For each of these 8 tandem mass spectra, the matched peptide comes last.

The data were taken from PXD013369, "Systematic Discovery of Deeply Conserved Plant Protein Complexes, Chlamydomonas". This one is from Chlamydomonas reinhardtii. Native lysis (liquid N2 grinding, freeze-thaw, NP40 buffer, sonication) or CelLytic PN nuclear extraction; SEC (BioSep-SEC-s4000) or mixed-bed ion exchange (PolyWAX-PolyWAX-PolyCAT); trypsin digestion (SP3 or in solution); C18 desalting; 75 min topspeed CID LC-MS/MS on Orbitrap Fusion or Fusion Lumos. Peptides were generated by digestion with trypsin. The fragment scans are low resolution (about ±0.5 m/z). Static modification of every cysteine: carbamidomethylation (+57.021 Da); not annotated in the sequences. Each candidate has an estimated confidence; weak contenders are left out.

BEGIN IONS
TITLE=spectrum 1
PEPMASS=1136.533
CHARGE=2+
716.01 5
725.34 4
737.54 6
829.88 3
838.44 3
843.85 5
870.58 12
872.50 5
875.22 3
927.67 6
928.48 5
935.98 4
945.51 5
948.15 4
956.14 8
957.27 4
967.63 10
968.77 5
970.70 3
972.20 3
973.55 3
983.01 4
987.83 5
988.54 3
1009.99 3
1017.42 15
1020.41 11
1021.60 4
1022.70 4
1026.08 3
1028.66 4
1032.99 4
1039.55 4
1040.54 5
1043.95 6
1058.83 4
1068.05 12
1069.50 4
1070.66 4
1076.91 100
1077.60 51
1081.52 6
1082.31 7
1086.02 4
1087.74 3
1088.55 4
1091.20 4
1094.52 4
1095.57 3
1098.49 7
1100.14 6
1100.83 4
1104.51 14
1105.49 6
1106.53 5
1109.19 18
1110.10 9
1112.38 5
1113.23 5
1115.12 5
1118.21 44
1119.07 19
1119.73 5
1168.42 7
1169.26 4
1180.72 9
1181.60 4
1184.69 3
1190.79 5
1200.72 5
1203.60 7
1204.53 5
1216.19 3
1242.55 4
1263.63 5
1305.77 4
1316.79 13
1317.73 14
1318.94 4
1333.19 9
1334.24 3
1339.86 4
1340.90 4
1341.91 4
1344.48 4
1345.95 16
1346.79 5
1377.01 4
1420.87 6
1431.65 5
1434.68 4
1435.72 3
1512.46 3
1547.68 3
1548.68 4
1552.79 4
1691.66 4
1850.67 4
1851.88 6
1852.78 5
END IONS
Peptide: HGLICMEDLVHEIYTCGPK
Conf.: strong
Lower-ranked matches: n/a
Peak labels: [(1104.51, "y9+"), (1316.79, "y11+"), (1068.05, "y18++"), (967.63, "y8+"), (956.14, "b8+"), (1168.42, "b10+"), (1203.60, "y10+"), (1105.49, "y9+ M+1"), (1851.88, "y15+"), (968.77, "y8+ M+1"), (1431.65, "y12+"), (1852.78, "y15+ M+1"), (1204.53, "y10+ M+1"), (725.34, "y6+"), (1069.50, "b9+"), (957.27, "b8+ M+1"), (1169.26, "b10+ M+1"), (1434.68, "b12+"), (1435.72, "b12+ M+1"), (838.44, "y7+"), (1547.68, "b13+")]

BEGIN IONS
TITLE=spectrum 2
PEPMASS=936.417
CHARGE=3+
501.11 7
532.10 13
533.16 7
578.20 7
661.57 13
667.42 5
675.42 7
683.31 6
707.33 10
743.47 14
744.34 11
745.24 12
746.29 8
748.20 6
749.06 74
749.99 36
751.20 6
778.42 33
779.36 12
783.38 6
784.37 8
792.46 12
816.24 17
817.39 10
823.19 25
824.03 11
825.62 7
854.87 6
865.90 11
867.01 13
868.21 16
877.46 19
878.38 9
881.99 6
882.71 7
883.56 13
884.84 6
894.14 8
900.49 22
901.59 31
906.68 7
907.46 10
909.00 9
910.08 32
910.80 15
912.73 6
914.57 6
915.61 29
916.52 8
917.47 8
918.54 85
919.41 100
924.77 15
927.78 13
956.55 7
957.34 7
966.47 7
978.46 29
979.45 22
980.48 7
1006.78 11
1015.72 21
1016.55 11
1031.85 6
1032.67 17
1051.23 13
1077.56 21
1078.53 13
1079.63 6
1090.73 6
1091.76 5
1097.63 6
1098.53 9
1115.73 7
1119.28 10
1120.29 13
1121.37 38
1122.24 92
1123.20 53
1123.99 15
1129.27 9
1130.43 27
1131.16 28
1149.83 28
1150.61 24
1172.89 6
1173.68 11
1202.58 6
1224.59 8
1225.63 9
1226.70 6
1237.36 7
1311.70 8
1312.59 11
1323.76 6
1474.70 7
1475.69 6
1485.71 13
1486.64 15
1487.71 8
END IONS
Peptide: RNDDEDAKEEMYSFVTVAEDQSTK
Conf.: very strong
Lower-ranked matches: n/a
Peak labels: [(749.06, "b12++"), (778.42, "y7+"), (915.61, "b15++"), (978.46, "y9+"), (979.45, "y9+ M+1"), (1015.72, "b17++"), (1077.56, "y10+"), (877.46, "y8+"), (816.24, "b7+"), (868.21, "y15++"), (1078.53, "y10+ M+1"), (1051.23, "b18++"), (779.36, "y7+ M+1"), (745.24, "b6+"), (792.46, "b13++"), (865.90, "b14++"), (817.39, "b7+ M+1"), (707.33, "y6+"), (878.38, "y8+ M+1"), (1311.70, "y12+"), (1224.59, "y11+"), (1474.70, "y13+"), (501.11, "b4+"), (578.20, "y5+"), (1115.73, "b19++"), (1475.69, "y13+ M+1"), (783.38, "b13-H2O++"), (667.42, "b11++")]

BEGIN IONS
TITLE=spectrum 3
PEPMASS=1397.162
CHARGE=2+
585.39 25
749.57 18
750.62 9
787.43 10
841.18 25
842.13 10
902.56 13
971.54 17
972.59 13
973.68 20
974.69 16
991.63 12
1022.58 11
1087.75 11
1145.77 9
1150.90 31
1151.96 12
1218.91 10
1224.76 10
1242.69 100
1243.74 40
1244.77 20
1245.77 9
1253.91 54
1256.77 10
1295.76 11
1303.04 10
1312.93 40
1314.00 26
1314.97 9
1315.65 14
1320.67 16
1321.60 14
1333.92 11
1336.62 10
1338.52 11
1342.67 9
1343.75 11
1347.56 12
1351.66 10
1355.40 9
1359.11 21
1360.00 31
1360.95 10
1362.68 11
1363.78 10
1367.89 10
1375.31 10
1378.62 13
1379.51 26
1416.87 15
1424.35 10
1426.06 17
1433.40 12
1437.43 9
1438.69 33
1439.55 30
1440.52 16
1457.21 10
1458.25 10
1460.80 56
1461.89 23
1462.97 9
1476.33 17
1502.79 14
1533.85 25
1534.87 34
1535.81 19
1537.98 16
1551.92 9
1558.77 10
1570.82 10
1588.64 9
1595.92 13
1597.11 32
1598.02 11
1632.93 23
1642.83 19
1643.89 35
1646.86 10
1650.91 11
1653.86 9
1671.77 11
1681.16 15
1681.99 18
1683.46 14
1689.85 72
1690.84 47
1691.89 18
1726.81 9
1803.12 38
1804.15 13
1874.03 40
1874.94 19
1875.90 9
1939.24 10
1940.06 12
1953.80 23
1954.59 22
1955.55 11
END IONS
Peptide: ATDGLYEGIAIGGDAFPGSTLSDHCLR
Conf.: very strong
Lower-ranked matches: n/a
Peak labels: [(1242.69, "y11+"), (1689.85, "y16+"), (1460.80, "y13+"), (1253.91, "y24++ or b25++"), (1690.84, "y16+ M+1"), (1874.03, "y18+"), (1243.74, "y11+ M+1"), (1803.12, "y17+"), (1533.85, "b16-H2O+"), (585.39, "y4+"), (1461.89, "y13+ M+1"), (1632.93, "y15+"), (1874.94, "y18+ M+1"), (1315.65, "b14-H2O+"), (1804.15, "y17+ M+1"), (902.56, "b9-H2O+"), (991.63, "b10+"), (1022.58, "y20++"), (787.43, "y6+"), (1558.77, "y14-NH3+"), (1145.77, "y10+"), (1551.92, "b16+")]

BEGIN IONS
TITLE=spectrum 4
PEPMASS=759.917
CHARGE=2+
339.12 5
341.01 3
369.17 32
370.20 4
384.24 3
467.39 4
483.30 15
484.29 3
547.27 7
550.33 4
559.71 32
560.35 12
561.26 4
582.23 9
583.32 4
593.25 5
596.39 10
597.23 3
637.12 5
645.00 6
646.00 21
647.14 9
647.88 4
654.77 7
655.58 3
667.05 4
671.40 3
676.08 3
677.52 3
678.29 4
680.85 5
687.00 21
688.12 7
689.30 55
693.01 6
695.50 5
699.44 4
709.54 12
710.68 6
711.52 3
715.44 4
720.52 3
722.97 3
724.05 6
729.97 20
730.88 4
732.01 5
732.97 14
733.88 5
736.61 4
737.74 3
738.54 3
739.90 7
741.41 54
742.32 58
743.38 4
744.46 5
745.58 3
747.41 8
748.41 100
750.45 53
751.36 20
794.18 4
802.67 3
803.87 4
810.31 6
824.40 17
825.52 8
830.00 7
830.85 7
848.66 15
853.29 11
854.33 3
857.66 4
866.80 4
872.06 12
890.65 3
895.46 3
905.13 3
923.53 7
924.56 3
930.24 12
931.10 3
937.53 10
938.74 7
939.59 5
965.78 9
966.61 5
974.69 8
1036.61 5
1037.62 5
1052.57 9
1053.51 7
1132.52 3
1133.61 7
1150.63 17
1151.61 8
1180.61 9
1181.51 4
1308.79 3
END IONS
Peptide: PLQQDIDLLNPPR
Conf.: very strong
Lower-ranked matches: n/a
Peak labels: [(750.45, "precursor-H2O++"), (369.17, "y3+"), (646.00, "y11-H2O++"), (824.40, "y7+"), (1150.63, "b10+"), (483.30, "y4+"), (709.54, "y6+"), (596.39, "y5+"), (937.53, "y8+"), (1052.57, "y9+"), (1180.61, "y10+"), (582.23, "b5+"), (1151.61, "b10+ M+1"), (825.52, "y7+ M+1"), (923.53, "b8+"), (1133.61, "b10-NH3+"), (1053.51, "y9+ M+1"), (710.68, "y6+ M+1"), (695.50, "b6+"), (1036.61, "b9+"), (1181.51, "y10+ M+1"), (370.20, "y3+ M+1"), (583.32, "b5+ M+1"), (467.39, "b4+"), (678.29, "b6-NH3+"), (1308.79, "y11+"), (597.23, "y5+ M+1"), (924.56, "b8+ M+1"), (895.46, "a8+"), (1132.52, "b10-H2O+"), (484.29, "y4+ M+1")]

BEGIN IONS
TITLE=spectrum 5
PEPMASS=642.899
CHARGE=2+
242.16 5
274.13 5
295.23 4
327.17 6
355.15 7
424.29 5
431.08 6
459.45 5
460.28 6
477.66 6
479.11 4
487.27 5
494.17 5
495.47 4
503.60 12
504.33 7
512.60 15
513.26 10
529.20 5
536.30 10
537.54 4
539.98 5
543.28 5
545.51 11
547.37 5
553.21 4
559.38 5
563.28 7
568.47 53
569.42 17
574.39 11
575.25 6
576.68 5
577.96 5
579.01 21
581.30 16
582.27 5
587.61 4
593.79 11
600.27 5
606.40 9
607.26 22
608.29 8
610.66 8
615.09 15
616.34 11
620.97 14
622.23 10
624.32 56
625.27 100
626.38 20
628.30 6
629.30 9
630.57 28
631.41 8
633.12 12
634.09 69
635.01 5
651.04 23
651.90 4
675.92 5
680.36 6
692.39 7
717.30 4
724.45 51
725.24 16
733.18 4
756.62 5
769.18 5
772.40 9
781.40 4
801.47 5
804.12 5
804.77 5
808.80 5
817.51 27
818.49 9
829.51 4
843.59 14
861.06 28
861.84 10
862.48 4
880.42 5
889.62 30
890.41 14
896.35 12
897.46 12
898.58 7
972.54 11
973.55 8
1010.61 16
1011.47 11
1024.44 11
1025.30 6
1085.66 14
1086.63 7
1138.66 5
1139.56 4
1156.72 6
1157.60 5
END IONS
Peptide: KAIEAELAALKK
Conf.: very strong
Lower-ranked matches: n/a
Peak labels: [(625.27, "b6-NH3+"), (634.09, "precursor-H2O++"), (624.32, "b6-H2O+"), (579.01, "y11++"), (626.38, "b6-NH3+ M+1"), (1010.61, "b10+"), (1085.66, "y10+"), (843.59, "y8+"), (1011.47, "b10+ M+1"), (972.54, "y9+"), (513.26, "b5+"), (772.40, "y7+"), (973.55, "y9+ M+1"), (1086.63, "y10+ M+1"), (1156.72, "y11+"), (880.42, "b9-NH3+"), (424.29, "b4-H2O+"), (1157.60, "y11+ M+1"), (459.45, "y4+"), (295.23, "b3-H2O+")]

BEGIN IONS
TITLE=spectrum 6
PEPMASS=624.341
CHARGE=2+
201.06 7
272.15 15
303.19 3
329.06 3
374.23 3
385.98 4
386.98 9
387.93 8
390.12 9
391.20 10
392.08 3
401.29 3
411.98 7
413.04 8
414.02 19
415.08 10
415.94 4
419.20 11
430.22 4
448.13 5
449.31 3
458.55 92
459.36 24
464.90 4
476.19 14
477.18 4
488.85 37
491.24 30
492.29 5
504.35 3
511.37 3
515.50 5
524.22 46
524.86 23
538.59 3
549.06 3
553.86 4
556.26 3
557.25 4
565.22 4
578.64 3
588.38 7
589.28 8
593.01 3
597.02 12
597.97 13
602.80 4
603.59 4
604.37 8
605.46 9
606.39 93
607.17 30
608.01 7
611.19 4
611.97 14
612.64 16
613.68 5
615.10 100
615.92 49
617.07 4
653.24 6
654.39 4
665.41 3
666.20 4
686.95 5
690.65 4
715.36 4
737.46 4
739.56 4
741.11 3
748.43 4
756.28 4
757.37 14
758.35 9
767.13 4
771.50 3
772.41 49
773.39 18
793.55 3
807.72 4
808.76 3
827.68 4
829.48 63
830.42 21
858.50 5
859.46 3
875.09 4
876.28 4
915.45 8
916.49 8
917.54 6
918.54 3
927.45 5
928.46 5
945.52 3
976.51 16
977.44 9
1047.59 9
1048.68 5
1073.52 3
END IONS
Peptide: SLAFGPAITSQR
Conf.: very strong
Lower-ranked matches: n/a
Peak labels: [(615.10, "precursor-H2O++"), (829.48, "y8+"), (772.41, "y7+"), (524.22, "y10++"), (488.85, "y9++"), (491.24, "y4+"), (830.42, "y8+ M+1"), (773.39, "y7+ M+1"), (976.51, "y9+"), (272.15, "b3+"), (757.37, "b8+"), (476.19, "b5+"), (419.20, "b4+"), (391.20, "a4+"), (386.98, "y7++"), (390.12, "y3+"), (1047.59, "y10+"), (977.44, "y9+ M+1"), (604.37, "y5+"), (201.06, "b2+"), (1048.68, "y10+ M+1"), (492.29, "y4+ M+1"), (858.50, "b9+"), (927.45, "b10-H2O+"), (477.18, "b5+ M+1"), (303.19, "y2+"), (401.29, "b4-H2O+"), (945.52, "b10+"), (1073.52, "b11+"), (859.46, "b9+ M+1")]

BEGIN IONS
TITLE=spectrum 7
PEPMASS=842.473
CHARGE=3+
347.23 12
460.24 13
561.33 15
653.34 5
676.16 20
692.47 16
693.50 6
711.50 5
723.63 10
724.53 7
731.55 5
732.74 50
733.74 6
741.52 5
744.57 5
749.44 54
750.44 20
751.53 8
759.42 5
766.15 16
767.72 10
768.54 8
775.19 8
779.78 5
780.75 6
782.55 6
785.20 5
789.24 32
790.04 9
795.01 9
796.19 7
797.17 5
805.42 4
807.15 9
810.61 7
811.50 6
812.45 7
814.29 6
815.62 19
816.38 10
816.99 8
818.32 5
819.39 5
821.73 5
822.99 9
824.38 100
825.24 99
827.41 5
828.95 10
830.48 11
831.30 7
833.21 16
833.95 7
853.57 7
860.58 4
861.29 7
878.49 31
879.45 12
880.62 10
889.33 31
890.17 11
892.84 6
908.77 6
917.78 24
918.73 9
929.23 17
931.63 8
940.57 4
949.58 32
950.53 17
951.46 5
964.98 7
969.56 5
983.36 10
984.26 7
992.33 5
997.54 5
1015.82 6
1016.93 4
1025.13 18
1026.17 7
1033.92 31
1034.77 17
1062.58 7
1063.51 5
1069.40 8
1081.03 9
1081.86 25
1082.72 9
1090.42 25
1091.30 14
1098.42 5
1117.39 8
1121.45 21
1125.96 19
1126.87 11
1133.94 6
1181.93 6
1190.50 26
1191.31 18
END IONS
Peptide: LLANFHLVSLIELLAEGMTLAEK
Conf.: very strong
Lower-ranked matches: n/a
Peak labels: [(824.38, "b15++"), (749.44, "y7+"), (732.74, "b13++"), (789.24, "b14++"), (949.58, "y9+"), (878.49, "y8+"), (1033.92, "b19++"), (889.33, "b16++"), (1190.50, "b22++"), (1090.42, "b20++"), (917.78, "b17++"), (676.16, "b12++"), (750.44, "y7+ M+1"), (815.62, "b15-H2O++"), (1125.96, "b21++"), (950.53, "y9+ M+1"), (692.47, "y6+"), (766.15, "y14++"), (561.33, "y5+"), (460.24, "y4+"), (347.23, "y3+"), (879.45, "y8+ M+1"), (723.63, "b13-H2O++"), (983.36, "b18++"), (1062.58, "y10+"), (693.50, "y6+ M+1"), (1063.51, "y10+ M+1")]

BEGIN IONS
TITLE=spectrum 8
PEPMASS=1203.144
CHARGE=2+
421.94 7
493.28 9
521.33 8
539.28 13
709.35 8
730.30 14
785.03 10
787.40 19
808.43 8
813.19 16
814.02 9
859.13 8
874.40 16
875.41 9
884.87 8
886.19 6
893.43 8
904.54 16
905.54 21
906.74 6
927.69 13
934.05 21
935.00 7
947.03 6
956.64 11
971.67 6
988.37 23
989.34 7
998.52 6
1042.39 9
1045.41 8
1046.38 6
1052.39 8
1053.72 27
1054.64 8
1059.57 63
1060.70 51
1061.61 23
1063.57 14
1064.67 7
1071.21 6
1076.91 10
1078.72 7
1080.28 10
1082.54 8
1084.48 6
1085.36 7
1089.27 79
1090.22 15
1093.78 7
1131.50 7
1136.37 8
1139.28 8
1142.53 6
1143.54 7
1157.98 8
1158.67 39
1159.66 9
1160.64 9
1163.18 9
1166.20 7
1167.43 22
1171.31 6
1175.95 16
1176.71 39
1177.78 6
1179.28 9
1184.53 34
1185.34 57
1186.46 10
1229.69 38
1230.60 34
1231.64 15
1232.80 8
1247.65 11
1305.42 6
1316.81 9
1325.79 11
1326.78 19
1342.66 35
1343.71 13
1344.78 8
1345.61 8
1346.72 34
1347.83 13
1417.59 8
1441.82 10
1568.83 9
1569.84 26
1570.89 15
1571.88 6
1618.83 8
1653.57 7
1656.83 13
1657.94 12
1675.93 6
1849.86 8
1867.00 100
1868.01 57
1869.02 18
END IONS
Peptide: EVGPGVPLSGAVLAVANSGPGGTGSVR
Conf.: very strong
Lower-ranked matches: n/a
Peak labels: [(1867.00, "y21+"), (1089.27, "y25++"), (1059.57, "y12+"), (1868.01, "y21+ M+1"), (1060.70, "y12+ M+1"), (1176.71, "b13+"), (1158.67, "y13+"), (1229.69, "y14+"), (1342.66, "y15+"), (1230.60, "y14+ M+1"), (1346.72, "b15+"), (1569.84, "y18+"), (988.37, "y11+"), (934.05, "y21++"), (787.40, "y9+"), (874.40, "y10+"), (1570.89, "y18+ M+1"), (1063.57, "b12+"), (730.30, "y8+"), (1656.83, "y19+"), (539.28, "b6+"), (1343.71, "y15+ M+1"), (1347.83, "b15+ M+1"), (1247.65, "b14+"), (1441.82, "y16+"), (1159.66, "y13+ M+1"), (893.43, "b10+"), (808.43, "a9+"), (521.33, "b6-H2O+"), (1618.83, "b18+"), (1064.67, "b12+ M+1"), (989.34, "y11+ M+1"), (1177.78, "b13+ M+1"), (1675.93, "b19+")]